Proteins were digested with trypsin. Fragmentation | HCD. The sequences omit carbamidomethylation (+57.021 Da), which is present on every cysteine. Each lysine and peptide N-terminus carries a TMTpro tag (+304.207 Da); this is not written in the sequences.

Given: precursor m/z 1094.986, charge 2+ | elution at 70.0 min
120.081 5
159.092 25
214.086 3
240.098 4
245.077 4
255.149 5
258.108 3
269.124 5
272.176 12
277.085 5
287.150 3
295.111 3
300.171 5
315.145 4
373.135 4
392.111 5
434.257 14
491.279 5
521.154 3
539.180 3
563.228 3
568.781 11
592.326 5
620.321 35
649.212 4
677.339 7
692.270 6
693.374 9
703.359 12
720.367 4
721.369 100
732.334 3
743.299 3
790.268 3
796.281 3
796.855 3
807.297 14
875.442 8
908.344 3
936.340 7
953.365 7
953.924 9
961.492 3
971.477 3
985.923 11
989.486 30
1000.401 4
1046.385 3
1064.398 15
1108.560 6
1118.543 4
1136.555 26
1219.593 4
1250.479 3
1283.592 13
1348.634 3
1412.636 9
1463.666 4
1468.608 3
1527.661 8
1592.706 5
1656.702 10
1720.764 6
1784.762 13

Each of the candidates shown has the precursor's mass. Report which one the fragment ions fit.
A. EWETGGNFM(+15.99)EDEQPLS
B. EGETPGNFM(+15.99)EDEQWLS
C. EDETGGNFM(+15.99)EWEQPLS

Option B. Matches among the b and y ions: 1 for A, 13 for B and 1 for C.

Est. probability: 99%
Interpreted peaks: 1468.608 [y12] | 434.257 [b1] | 491.279 [b2] | 620.321 [b3] | 721.369 [b4] | 875.442 [b6] | 989.486 [b7] | 1136.555 [b8] | 1283.592 [b9] | 1412.636 [b10] | 1527.661 [b11] | 1656.702 [b12] | 1784.762 [b13] | 703.359 [b4-H2O] | 971.477 [b7-H2O] | 1118.543 [b8-H2O] | 1219.593 [b9-CH4SO] | 1348.634 [b10-CH4SO] | 1463.666 [b11-CH4SO] | 1592.706 [b12-CH4SO] | 1720.764 [b13-CH4SO] | 592.326 [a3] | 693.374 [a4] | 961.492 [a7] | 1108.560 [a8] | 240.098 [internal EQ-H2O] | 245.077 [internal ED] | 258.108 [internal EQ] | 269.124 [internal PGN] | 272.176 [internal WL-CO] | 277.085 [internal M(+15.99)E] | 287.150 [internal QW-CO] | 295.111 [internal FM(+15.99)] | 300.171 [internal WL] | 315.145 [internal QW] | 373.135 [internal DEQ] | 392.111 [internal M(+15.99)ED] | 521.154 [internal M(+15.99)EDE] | 539.180 [internal FM(+15.99)ED] | 563.228 [internal PGNFM(+15.99)] | 692.270 [internal PGNFM(+15.99)E] | 120.081 [immonium F] | 159.092 [immonium W]